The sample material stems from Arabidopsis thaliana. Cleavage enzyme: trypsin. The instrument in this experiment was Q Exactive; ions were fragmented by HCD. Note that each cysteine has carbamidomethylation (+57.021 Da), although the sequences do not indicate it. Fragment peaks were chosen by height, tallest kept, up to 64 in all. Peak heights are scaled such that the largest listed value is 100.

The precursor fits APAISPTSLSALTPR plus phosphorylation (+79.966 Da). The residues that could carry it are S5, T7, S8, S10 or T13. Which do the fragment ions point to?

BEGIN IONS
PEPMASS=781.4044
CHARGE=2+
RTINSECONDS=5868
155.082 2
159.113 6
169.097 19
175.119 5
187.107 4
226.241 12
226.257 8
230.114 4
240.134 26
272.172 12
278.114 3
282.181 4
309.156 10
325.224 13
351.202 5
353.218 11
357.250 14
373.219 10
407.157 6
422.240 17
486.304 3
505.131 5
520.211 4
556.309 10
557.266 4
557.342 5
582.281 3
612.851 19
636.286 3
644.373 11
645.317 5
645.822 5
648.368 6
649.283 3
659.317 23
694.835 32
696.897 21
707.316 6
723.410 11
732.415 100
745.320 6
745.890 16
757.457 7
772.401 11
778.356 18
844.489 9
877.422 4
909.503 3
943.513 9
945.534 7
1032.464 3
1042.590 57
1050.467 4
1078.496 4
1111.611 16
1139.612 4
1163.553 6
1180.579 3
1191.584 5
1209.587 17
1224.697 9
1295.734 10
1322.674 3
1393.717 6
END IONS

There is a fit between y9+ at 945.534 and y10+ at 1042.590 and S5, and none between y9+ at 945.534 and y10+ at 1042.590 and T7. Supporting ion data: y8+ at 844.489, y9+ at 945.534 and y10+ at 1042.590. Fit: S5, not S8. A fit to y6+ at 644.373, y8+ at 844.489 and y10+ at 1042.590 is obtained with S5 and not with S10. The location is S5: APAIS[+79.9663]PTSLSALTPR.

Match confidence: firm
Matched peaks:
  175.119 y1+
  272.172 y2+
  373.219 y3+
  486.304 y4+
  557.342 y5+
  644.373 y6+
  757.457 y7+
  844.489 y8+
  945.534 y9+
  1042.590 y10+
  1209.587 y11+
  1322.674 y12+
  1393.717 y13+
  745.890 y14++
  169.097 b2+
  240.134 b3+
  353.218 b4+
  1111.611 y11-H3PO4+
  1191.584 y11-H2O+
  556.309 y11-H3PO4++
  1224.697 y12-H3PO4+
  612.851 y12-H3PO4++
  1295.734 y13-H3PO4+
  648.368 y13-H3PO4++
  696.897 y14-H3PO4++
  422.240 b5-H3PO4+
  325.224 a4+
  732.415 precursor-H3PO4++
  772.401 precursor-H2O++
  282.181 int. PAI